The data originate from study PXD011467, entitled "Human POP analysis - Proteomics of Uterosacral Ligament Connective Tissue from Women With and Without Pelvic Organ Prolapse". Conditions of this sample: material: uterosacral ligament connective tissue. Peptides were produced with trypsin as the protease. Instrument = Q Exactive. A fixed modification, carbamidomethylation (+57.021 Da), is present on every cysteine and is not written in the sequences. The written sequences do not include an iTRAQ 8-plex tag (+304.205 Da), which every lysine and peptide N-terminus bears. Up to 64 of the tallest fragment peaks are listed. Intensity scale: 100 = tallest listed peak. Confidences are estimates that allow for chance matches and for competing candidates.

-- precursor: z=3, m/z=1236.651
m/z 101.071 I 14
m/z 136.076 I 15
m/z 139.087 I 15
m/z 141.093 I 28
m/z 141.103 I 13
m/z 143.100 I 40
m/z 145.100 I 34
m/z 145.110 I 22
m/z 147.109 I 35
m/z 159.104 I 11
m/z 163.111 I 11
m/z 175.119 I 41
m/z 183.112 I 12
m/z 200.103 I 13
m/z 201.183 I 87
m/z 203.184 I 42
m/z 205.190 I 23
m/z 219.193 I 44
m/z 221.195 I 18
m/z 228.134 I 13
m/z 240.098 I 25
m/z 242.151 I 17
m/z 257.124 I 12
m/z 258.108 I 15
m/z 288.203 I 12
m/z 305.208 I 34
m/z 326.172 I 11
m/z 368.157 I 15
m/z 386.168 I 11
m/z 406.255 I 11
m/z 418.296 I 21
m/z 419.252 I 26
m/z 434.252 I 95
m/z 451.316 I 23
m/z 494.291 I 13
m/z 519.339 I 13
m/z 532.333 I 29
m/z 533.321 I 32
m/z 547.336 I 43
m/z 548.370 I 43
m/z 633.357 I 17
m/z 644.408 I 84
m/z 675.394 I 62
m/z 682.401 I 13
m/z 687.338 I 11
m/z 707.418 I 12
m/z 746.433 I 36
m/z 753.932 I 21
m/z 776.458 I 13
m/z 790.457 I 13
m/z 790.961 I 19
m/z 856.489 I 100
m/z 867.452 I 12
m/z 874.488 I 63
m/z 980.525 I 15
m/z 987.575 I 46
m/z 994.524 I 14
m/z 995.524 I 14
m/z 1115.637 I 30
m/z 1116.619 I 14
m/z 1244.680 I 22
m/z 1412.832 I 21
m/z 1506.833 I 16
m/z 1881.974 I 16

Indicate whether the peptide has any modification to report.
None.

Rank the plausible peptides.
ELQAQLQEQQVQVEMDMSKPDLTAALR (very high, 99%)

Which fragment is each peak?
856.489 y8+ | 434.252 b1+ | 644.408 y6+ | 874.488 b5+ | 675.394 b3+ | 987.575 b6+ | 547.336 b2+ | 175.119 y1+ | 746.433 b4+ | 1115.637 b7+ | 240.098 internal QE-H2O | 1244.680 b8+ | 753.932 y11++ | 242.151 internal LQ | 1881.974 y14+ | 1506.833 y11+ | 368.157 internal QEQ-H2O | 258.108 internal QE | 101.071 imm Q | 228.134 internal QV | 519.339 a2+ | 200.103 internal QA | 257.124 internal QQ | 288.203 y2+ | 386.168 internal QEQ | 406.255 a1+ | 326.172 internal PDL

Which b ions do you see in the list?
b1, b2, b3, b4, b5, b6, b7 and b8.